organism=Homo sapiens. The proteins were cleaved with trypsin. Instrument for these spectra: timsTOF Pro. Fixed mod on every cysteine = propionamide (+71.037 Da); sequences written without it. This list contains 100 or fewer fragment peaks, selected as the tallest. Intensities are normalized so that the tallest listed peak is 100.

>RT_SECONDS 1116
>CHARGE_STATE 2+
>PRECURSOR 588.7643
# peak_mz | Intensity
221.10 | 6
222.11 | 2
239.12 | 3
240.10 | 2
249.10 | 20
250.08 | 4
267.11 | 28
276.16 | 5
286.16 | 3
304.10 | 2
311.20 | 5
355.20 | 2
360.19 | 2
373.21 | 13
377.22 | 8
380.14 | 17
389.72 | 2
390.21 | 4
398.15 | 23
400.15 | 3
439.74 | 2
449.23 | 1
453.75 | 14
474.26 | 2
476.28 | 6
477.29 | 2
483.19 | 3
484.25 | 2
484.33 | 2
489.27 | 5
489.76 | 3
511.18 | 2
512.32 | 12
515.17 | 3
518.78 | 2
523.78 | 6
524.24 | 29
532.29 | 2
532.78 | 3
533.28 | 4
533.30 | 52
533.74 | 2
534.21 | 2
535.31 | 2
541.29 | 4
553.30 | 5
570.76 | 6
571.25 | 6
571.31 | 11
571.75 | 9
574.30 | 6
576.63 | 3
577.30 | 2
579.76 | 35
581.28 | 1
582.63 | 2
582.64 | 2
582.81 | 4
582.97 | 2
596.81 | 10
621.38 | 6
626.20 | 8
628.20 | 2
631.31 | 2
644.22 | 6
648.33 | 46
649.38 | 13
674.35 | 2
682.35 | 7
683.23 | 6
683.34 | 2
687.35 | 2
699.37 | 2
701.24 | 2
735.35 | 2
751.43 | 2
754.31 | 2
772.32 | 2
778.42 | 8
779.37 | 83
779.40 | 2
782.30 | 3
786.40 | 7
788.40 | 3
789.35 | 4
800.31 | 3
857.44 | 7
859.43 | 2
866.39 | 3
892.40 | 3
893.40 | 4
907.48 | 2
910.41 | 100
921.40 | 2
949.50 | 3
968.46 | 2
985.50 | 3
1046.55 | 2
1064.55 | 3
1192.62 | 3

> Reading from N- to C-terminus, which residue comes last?
It is arginine (R).

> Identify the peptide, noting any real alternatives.
  EHMMDGVTTR | very high

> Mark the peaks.
239.12 is a2 | 249.10 is b2-18 | 267.11 is b2 | 276.16 is y2 | 304.10 is internal-MDG | 360.19 is y3-17 | 377.22 is y3 | 380.14 is b3-18 | 398.15 is b3 | 400.15 is internal-HMM | 476.28 is y4 | 511.18 is b4-18 | 524.24 is y9(2+) | 533.30 is y5 | 579.76 is parent-18(2+) | 626.20 is b5-18 | 631.31 is y6-17 | 644.22 is b5 | 648.33 is y6 | 683.23 is b6-18 | 701.24 is b6 | 779.37 is y7 | 782.30 is b7-18 | 800.31 is b7 | 892.40 is y8-18 | 893.40 is y8-17 | 910.41 is y8
Another precursor seems to contribute: LRLEHEQASQPTPEK [z=3] - 373.21 is y3 | 474.26 is y4 | 512.32 is b4 | 571.31 is y5 | 649.38 is b5 | 699.37 is y6 | 778.42 is b6 | 786.40 is y7 | 857.44 is y8 | 985.50 is y9 | 1064.55 is b9